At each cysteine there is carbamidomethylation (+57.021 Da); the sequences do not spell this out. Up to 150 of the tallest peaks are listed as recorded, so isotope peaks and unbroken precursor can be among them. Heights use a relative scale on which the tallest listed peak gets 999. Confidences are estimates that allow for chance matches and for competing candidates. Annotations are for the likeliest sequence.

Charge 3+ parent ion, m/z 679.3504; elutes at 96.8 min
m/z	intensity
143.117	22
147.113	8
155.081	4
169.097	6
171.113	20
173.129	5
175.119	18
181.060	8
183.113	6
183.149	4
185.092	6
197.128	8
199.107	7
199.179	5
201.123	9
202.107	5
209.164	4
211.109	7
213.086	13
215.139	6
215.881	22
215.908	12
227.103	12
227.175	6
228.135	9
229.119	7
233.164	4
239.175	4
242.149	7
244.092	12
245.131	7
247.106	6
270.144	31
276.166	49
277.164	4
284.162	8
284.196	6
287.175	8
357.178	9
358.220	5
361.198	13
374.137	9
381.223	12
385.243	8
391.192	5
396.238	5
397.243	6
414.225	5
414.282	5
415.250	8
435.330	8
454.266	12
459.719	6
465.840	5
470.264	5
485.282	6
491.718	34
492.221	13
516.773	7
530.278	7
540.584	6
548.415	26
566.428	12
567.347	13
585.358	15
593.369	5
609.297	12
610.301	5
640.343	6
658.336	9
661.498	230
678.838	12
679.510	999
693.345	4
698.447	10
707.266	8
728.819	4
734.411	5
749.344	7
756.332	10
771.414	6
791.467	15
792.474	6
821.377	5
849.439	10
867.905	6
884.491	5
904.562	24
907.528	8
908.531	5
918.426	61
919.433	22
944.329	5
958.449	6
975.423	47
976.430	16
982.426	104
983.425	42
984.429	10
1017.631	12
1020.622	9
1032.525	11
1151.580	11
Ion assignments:
175.119  y1
276.166  y2
391.192  y3
609.297  y5
756.332  y6
982.426  y8
491.718  y8²⁺
171.113  b2
284.196  b3
385.243  b4
585.358  b6
698.447  b7
821.377  y7-CH4SO
918.426  y8-CH4SO
459.719  y8-CH4SO²⁺
454.266  b5-H2O
567.347  b6-H2O
143.117  a2
357.178  int(LDQ)
374.137  int(PEM(ox))
707.266  int(PEM(ox)FAD)
492.221  y8²⁺ iso1
610.301  y5 iso1
919.433  y8-CH4SO iso1
983.425  y8 iso1
984.429  y8 iso2
Top hit: AVITSLLDQIPEM(ox)FADTR (very high)
PTMs: oxidation on M13
Formula: C89H146N22O30S
Precursor error: -0.1 ppm
Bonds covered: 11 of 17
Source protein: SEC24 homolog C, COPII coat complex component (Sec24c, G3X972)
Position in protein: 598-615
Organism: Mus musculus
Neutral mass: 2035.029 Da

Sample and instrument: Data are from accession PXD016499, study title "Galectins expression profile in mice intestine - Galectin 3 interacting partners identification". In terms of species, the sample is from Mus musculus. Sample details: strain: C57BL/6; material: jejunum enterocytes. Protease: trypsin. Acquired with HCD fragmentation.